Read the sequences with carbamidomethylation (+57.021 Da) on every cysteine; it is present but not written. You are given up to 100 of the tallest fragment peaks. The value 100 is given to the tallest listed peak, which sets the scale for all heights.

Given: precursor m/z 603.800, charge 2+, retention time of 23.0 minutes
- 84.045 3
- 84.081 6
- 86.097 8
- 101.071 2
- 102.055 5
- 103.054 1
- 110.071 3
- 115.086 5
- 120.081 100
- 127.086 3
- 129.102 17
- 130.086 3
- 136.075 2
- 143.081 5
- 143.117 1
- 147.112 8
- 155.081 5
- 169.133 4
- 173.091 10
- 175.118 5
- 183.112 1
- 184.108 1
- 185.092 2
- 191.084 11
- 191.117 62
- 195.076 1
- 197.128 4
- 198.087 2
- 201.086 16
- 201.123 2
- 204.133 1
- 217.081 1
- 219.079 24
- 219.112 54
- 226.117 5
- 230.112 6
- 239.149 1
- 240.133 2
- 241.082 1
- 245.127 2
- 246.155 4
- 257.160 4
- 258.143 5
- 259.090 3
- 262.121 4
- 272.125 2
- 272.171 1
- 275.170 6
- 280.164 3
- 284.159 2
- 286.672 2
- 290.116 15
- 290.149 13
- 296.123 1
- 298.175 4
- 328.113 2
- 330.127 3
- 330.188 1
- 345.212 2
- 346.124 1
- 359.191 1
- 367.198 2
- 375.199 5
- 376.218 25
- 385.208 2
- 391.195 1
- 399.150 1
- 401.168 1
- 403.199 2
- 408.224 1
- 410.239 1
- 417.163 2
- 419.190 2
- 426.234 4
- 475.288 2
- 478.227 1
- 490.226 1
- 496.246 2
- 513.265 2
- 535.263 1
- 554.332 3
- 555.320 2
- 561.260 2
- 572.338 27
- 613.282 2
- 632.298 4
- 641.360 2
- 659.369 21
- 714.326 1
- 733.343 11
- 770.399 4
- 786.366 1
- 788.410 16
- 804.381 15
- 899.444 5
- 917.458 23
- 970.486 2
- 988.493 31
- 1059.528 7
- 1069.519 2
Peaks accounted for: 147.112 -> y1 +K, 275.170 -> y2 +Q, 376.218 -> y3 +T, 475.288 -> y4 +V, 572.338 -> y5 +P, 286.672 -> y5++, 659.369 -> y6 +S, 330.188 -> y6++, 788.410 -> y7 +E, 917.458 -> y8 +E, 988.493 -> y9 +A, 1059.528 -> y10 +A, 219.112 -> b2 +FA, 290.149 -> b3 +A, 419.190 -> b4 +E, 129.102 -> y1-H2O, 130.086 -> y1-NH3, 257.160 -> y2-H2O, 258.143 -> y2-NH3, 359.191 -> y3-NH3, 554.332 -> y5-H2O, 641.360 -> y6-H2O, 770.399 -> y7-H2O, 899.444 -> y8-H2O, 970.486 -> y9-H2O, 191.117 -> a2, 391.195 -> a4, 115.086 -> int. AA-CO, 143.081 -> int. AA, 169.133 -> int. PV-CO, 173.091 -> int. AE-CO, 183.112 -> int. VT-H2O, 185.092 -> int. SP, 197.128 -> int. PV, 201.086 -> int. AE, 201.123 -> int. VT, 217.081 -> int. ES, 230.112 -> int. TQ, 241.082 -> int. EE-H2O, 259.090 -> int. EE, 272.125 -> int. AAE, 280.164 -> int. PVT-H2O, 284.159 -> int. SPV, 298.175 -> int. PVT, 328.113 -> int. EES-H2O, 330.127 -> int. AEE, 346.124 -> int. EES, 385.208 -> int. SPVT, 401.168 -> int. AAEE, 417.163 -> int. AEES, 426.234 -> int. PVTQ, 84.045 -> E-H2O immonium, 84.081 -> K-NH3 immonium, 101.071 -> Q immonium, 102.055 -> E immonium, 120.081 -> F immonium
Peptide call: FAAEESPVTQK (0.90)
Molecular formula: C53H83N13O19; Calculated mass: 1205.5928 Da; Intensity explained: 77%; Source protein: Uncharacterized protein (PTTT1_LOCUS50242, A0A8J9SHP5); Species: Phaeodactylum tricornutum; Neutral mass: 1205.585 Da

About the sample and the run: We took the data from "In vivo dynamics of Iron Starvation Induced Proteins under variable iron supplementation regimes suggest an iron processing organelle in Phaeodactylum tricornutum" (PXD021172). Material from Phaeodactylum tricornutum was analysed. Sample details: material: cells. The enzyme used for digestion was trypsin. Instrument | Q Exactive Plus.